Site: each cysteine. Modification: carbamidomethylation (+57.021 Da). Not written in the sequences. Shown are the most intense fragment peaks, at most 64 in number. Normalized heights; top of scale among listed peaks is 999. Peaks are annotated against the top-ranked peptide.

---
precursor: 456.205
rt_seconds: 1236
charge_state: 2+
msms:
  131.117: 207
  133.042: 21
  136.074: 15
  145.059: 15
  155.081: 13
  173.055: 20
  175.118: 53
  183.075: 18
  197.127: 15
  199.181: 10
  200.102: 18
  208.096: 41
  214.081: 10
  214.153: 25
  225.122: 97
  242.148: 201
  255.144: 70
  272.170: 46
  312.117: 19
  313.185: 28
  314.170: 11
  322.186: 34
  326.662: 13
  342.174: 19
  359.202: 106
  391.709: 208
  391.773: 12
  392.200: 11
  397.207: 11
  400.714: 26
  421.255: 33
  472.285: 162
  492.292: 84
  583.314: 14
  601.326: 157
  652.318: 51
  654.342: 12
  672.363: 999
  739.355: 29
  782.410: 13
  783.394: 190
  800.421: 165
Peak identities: 133.042 = imm C(cam); 145.059 = a2; 173.055 = b2; 175.118 = y1; 322.186 = y2; 326.662 = y5 2+; 421.255 = y3; 492.292 = y4; 652.318 = y5; 739.355 = y6
Proposed peptide: DGSCAVFR
Match probability: 90%
PTMs: only the fixed ones | Theoretical neutral mass: 910.3967 Da | Explained intensity: 11% | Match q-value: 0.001 | Protein match: NOmpA Homolog (Drosophila nompA: no mechanoreceptor potential A) (noah-1, Q8T3B7) | Residues: 73-80 | Taxon: Caenorhabditis elegans | Neutral mass: 910.395 Da

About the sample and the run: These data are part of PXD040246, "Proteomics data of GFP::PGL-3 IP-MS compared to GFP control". Sample from Caenorhabditis elegans. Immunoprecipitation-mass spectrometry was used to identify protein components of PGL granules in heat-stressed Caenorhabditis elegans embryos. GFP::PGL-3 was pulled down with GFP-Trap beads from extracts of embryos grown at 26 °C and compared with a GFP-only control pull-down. Cleavage enzyme: trypsin. Instrument: Orbitrap Exploris 480, HCD.